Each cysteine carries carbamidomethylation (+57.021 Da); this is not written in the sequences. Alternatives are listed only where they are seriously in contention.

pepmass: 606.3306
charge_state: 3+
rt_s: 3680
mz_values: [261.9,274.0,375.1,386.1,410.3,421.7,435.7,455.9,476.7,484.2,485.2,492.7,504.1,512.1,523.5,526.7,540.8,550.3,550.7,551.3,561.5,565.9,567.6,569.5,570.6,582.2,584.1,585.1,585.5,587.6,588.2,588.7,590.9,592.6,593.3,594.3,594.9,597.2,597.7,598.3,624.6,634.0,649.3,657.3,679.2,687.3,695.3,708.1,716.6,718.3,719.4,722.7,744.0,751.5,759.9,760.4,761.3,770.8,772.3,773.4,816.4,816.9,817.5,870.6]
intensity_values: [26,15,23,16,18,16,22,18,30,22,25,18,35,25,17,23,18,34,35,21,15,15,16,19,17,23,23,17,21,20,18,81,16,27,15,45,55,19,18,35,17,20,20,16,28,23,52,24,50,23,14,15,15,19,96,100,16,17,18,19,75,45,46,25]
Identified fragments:
y(2) +VR: 274.0
y(3) +T: 375.1
y(4) +E: 504.1
y(6) +IT: 718.3
y(13)^2: 716.6
y(14)^2 +S: 760.4
y(15)^2 +L: 816.4
b(9)^2: 435.7
b(10)^2 +N: 492.7
b(11)^2 +D: 550.7
b(13)^2 +IT: 657.3
b(15)^2 +ET: 772.3
b(4) or b(8)^2: 386.1
Proposed sequence: ANLSGKVTVNDITETVR (confidence 99%)
Species: Escherichia coli
Residues the ladder does not order: A1-N2, G5-V9, I12-T13, V16-R17

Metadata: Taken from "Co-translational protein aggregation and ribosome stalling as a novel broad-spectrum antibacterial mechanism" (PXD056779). The analysed material came from Escherichia coli. The sample: material: cells. enzyme=trypsin. The measurements were made on LTQ Orbitrap Elite. Expect fragment mass errors of up to 0.5 m/z.